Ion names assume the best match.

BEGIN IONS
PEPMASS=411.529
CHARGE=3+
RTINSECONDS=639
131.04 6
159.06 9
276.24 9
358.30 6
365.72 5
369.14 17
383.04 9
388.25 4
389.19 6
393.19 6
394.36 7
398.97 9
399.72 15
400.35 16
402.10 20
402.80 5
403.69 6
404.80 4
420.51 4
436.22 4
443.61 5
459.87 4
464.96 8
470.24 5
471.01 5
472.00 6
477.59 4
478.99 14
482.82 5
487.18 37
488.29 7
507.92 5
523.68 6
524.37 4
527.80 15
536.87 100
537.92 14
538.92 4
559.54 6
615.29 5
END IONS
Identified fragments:
276.24,y2 +TR
389.19,y3 +I
615.29,b6
478.99,b9²⁺ +DNI
536.87,y9-H2O²⁺
Best match: AANM(+15.99)PNDNITR (almost certain)
Mods: oxidation on M4
Formula: C48H81N17O19S
Calculated monoisotopic mass: 1231.5615 Da
Explained intensity: 31%
Bond coverage: 3 of 10
Protein match: Probable transcriptional regulatory protein C8U37_109109 (C8U37_109109, A0A2T5IKK8)
Residues: 58-68

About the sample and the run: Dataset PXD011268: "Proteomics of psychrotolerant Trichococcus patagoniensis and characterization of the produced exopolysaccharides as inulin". The sample derives from Trichococcus patagoniensis. Sample conditions: strain: DSM 18806T; material: cells; treatment: growth at 30 °C; extract: French press lysate, in-gel tryptic digest; fraction: gel slice c. Protease used: trypsin. MS instrument: LTQ Orbitrap | fragmentation: CID. Fragment m/z values are accurate only to about 0.5.